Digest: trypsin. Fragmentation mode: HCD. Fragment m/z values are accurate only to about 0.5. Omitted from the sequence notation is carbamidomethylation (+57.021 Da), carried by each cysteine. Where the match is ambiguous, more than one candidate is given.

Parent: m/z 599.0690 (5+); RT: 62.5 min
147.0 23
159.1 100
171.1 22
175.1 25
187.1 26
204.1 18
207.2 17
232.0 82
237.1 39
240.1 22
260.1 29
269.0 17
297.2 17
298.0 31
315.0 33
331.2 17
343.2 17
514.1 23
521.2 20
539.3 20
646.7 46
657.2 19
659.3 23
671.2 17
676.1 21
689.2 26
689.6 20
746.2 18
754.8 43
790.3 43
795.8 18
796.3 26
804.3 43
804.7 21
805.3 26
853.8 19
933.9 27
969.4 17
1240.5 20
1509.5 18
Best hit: SSWQEGDTYACVVMHEALHNHYTQK
Confidence: very strong, 99%
Other candidates: nothing close
Calculated mass: 2990.3076 Da
Error: +0.3 ppm
Explained intensity: 45%
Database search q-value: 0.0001
Residues the ladder does not order: W3-Y9, M14-H15, E16-H21, Y22-K25
Peak assignments:
mz,ion
147.0,y1+ or a2+
159.1,immonium W
175.1,b2+
343.2,b3-H2O+
539.3,y4+
646.7,y16+++
657.2,b6-H2O+
659.3,y5-NH3+
754.8,y12++
790.3,y6+ or b7+
795.8,y13-NH3++ or y13-H2O++
804.3,y13++
853.8,y14++
933.9,y15++
969.4,y16++
1240.5,y10+